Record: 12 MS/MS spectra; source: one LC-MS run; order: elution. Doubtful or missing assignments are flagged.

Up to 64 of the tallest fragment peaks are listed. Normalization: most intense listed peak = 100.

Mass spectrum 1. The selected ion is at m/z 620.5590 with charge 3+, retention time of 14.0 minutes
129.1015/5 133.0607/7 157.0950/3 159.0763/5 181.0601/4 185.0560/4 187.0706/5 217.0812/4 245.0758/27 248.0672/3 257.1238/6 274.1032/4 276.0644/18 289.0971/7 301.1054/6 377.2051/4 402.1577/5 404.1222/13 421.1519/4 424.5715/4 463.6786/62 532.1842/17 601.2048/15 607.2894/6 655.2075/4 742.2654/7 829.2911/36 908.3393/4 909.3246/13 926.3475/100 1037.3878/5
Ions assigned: none made
Likeliest peptide: no peptide assigned

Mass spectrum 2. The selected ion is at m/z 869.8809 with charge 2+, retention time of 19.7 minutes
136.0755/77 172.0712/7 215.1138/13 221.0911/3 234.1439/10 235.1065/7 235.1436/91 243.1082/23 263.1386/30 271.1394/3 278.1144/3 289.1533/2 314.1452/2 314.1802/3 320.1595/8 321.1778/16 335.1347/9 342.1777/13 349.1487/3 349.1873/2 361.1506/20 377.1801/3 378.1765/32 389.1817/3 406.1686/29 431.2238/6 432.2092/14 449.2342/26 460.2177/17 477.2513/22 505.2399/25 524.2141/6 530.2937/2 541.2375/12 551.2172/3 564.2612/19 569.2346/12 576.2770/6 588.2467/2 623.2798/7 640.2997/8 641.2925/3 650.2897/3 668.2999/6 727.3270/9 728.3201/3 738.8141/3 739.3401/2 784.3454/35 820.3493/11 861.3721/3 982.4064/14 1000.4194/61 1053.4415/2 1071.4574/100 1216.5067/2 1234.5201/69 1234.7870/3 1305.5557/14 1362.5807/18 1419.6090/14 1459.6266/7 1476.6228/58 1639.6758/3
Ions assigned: none made
Likeliest peptide: unknown

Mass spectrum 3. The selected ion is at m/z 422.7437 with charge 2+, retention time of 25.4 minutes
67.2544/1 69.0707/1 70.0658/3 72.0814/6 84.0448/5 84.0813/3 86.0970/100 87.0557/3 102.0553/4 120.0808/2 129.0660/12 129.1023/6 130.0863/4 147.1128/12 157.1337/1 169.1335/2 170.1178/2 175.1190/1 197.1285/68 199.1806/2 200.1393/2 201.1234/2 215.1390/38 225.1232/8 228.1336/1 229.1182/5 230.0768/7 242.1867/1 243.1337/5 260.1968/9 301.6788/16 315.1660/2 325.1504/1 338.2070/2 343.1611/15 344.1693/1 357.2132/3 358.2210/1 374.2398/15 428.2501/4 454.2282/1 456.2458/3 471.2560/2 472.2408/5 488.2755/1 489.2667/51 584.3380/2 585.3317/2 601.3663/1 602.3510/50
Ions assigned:
y1 +K 147.1128
y3 +QV 374.2398
y4 +D 489.2667
y5 +I 602.3510
y5 2+ 301.6788
y6 2+ +I 358.2210
b2 +EI 243.1337
y1-H2O 129.1023
y1-NH3 130.0863
y3-NH3 357.2132
y4-H2O 471.2560
y4-NH3 472.2408
y5-H2O 584.3380
b2-H2O 225.1232
b3-H2O 338.2070
a1 102.0553
a2 215.1390
internal-QV-CO 200.1393
internal-ID-CO 201.1234
internal-QV 228.1336
internal-ID 229.1182
internal-DQV 343.1611
internal-IDQV 456.2458
immonium V 72.0814
immonium E-H2O 84.0448
immonium K-NH3 84.0813
immonium L/I 86.0970
Likeliest peptide: EIIDQVK
Match confidence: 0.90
Lower-ranked matches: -
Modified residues: none
Error: +3.2 ppm
Bond coverage: 5 of 6
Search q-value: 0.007
Source protein: Guanylate cyclase (NEZAVI_LOCUS8858, A0A9P0HBU8)
Position in protein: 668-674
Stretches of unproven order: Q5-V6

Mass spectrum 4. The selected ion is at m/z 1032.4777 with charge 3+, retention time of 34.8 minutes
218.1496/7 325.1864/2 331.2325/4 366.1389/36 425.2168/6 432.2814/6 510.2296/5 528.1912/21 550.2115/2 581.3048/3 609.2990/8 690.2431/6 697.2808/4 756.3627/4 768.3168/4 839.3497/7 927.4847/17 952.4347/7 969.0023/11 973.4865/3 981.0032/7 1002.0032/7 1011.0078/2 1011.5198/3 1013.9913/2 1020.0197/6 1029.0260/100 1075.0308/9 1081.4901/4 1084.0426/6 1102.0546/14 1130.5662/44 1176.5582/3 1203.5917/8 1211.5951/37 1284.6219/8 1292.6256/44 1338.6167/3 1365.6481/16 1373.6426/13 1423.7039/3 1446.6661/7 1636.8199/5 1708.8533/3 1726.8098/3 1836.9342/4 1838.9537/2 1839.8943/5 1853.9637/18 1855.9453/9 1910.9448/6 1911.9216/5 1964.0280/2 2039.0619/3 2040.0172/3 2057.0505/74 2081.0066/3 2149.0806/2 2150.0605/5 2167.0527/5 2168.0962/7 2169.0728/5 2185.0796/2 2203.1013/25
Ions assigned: none made
Likeliest peptide: unidentified

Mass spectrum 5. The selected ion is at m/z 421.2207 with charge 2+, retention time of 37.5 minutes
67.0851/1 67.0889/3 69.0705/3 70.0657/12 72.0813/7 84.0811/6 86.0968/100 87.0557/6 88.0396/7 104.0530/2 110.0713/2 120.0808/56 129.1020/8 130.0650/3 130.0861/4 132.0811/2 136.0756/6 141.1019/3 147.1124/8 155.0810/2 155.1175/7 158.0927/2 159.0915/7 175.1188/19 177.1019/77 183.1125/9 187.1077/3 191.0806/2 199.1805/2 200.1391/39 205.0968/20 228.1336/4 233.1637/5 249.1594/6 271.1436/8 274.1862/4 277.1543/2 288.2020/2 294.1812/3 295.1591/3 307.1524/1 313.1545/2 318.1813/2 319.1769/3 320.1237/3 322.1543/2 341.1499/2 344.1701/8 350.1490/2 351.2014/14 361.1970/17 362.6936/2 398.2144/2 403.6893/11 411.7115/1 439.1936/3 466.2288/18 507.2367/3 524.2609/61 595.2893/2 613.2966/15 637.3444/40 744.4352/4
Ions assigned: none made
Likeliest peptide: unidentified

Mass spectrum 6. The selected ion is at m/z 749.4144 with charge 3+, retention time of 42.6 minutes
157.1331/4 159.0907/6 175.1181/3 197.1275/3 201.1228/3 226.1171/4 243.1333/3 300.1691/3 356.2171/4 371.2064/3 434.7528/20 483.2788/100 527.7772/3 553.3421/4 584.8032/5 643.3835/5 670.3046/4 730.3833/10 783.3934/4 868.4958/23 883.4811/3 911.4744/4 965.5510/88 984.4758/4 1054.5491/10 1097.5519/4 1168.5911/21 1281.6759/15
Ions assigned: none made
Likeliest peptide: no confident match

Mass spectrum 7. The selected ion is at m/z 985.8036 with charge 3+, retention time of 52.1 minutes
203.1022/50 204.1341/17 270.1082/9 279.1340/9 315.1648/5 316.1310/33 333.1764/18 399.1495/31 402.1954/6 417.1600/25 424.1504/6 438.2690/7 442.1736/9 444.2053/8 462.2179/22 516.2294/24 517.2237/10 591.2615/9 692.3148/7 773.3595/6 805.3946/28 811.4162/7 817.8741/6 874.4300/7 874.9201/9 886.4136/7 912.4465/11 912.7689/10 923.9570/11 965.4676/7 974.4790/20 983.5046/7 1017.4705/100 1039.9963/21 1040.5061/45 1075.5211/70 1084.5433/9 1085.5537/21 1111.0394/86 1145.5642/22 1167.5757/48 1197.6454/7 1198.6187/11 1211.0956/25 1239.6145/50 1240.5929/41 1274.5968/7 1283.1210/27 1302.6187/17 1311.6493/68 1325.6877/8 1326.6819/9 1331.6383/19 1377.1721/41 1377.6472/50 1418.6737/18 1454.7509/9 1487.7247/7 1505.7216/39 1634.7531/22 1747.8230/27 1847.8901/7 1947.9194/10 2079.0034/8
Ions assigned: none made
Likeliest peptide: unknown

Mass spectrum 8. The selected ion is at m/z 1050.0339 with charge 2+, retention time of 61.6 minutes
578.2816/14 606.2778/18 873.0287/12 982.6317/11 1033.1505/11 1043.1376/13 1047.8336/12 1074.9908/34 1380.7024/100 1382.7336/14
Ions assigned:
y12 1380.7024
b5 606.2778
a5 578.2816
Likeliest peptide: LSEEFIPALDAEFLDVYK
Match confidence: 0.60
Lower-ranked matches: none of these, 0.40

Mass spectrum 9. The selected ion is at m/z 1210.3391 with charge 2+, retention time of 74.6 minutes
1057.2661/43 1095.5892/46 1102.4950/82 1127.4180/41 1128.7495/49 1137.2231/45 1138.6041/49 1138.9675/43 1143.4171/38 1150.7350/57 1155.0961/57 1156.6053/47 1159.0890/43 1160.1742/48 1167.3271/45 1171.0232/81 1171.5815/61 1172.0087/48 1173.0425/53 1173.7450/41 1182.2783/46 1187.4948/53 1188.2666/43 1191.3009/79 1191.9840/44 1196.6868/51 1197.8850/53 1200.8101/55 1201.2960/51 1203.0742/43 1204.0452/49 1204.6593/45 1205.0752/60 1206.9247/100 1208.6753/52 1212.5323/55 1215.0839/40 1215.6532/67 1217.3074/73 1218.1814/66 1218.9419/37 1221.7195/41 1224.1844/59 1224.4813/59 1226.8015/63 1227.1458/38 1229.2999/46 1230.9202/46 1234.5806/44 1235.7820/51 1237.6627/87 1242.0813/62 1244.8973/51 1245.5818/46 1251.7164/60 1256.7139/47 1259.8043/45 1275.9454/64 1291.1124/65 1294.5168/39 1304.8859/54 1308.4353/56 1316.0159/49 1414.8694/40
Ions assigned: none made
Likeliest peptide: no confident match

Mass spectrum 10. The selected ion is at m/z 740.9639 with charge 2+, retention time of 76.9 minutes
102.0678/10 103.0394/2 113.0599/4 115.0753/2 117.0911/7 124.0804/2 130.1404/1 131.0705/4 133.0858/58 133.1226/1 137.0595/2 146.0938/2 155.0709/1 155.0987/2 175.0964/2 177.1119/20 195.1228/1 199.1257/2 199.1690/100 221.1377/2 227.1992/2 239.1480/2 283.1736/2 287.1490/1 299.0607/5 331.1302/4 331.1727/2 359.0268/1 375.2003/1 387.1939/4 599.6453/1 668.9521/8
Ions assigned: none made
Likeliest peptide: unassigned

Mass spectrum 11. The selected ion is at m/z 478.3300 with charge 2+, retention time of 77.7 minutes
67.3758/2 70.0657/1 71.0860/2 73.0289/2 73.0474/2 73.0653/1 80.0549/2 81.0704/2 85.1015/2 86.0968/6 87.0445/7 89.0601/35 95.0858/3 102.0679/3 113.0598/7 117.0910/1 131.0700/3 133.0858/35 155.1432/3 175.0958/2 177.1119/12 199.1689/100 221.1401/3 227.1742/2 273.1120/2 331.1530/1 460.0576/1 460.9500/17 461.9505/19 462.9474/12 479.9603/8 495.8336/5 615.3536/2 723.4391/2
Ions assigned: none made
Likeliest peptide: unassigned

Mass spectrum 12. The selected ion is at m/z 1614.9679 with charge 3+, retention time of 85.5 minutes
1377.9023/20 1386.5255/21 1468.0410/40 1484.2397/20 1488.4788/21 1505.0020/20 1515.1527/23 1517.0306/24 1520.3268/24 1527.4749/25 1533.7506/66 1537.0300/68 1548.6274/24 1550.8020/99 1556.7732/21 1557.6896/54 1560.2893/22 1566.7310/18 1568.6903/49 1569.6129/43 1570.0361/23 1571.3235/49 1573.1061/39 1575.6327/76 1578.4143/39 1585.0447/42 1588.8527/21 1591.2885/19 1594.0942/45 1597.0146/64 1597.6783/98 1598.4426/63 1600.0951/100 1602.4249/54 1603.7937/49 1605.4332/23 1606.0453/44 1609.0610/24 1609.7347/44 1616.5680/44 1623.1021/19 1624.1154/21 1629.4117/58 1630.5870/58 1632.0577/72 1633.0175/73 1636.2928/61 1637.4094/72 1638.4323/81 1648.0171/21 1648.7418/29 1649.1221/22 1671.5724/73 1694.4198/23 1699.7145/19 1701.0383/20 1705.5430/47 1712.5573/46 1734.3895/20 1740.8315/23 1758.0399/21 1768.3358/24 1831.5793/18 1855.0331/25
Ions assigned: none made
Likeliest peptide: unidentified

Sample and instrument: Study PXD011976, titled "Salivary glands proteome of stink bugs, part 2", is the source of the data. Species of origin: Nezara viridula. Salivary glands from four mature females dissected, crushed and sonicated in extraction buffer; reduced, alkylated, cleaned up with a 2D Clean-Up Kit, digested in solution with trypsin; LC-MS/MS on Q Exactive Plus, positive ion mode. Recorded for this sample: material: salivary glands; sex and stage: mature female; extract: soluble protein extract, trypsin digest. Cleaved with trypsin. Mass spectrometer: Q Exactive Plus.